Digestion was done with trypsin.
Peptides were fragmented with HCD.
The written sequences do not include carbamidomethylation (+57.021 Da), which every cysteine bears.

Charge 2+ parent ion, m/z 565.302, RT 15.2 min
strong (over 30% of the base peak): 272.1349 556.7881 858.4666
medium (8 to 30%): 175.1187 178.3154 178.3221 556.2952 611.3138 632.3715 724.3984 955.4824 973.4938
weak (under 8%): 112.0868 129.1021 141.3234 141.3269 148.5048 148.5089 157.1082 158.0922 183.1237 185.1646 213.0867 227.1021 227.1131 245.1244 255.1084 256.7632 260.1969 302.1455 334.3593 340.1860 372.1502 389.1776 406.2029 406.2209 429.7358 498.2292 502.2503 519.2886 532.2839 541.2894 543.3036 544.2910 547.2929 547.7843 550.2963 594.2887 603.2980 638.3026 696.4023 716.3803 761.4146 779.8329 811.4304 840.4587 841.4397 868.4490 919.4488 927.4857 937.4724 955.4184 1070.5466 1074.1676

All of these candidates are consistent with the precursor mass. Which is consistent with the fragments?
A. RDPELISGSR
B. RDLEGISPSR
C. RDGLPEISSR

Pick A, RDPELISGSR. Counting the matched b and y ions gives 16 for A, 7 for B and 7 for C.

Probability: 0.99
Fragment assignments: {"y8": 858.4666, "b2": 272.1349, "parent-NH3++": 556.7881, "parent-H2O++": 556.2952, "y9": 973.4938, "y1": 175.1187, "b5": 611.3138, "y6": 632.3715, "b6": 724.3984, "b9": 955.4824, "b2-NH3": 255.1084, "y4-NH3": 389.1776, "b4": 498.2292, "b7": 811.4304, "a9": 927.4857, "b8": 868.4490, "y1-NH3": 158.0922, "y8-H2O": 840.4587, "y1-H2O": 157.1082, "internal-DP": 213.0867, "y3-NH3": 302.1455, "y5": 519.2886, "internal-PE": 227.1021, "a6": 696.4023, "R-NH3 immonium": 112.0868, "y7": 761.4146, "y4": 406.2029, "y8++": 429.7358, "y2-NH3": 245.1244, "b5-NH3": 594.2887, "b9-H2O": 937.4724, "b7++": 406.2209, "y8-NH3": 841.4397, "internal-PEL": 340.1860}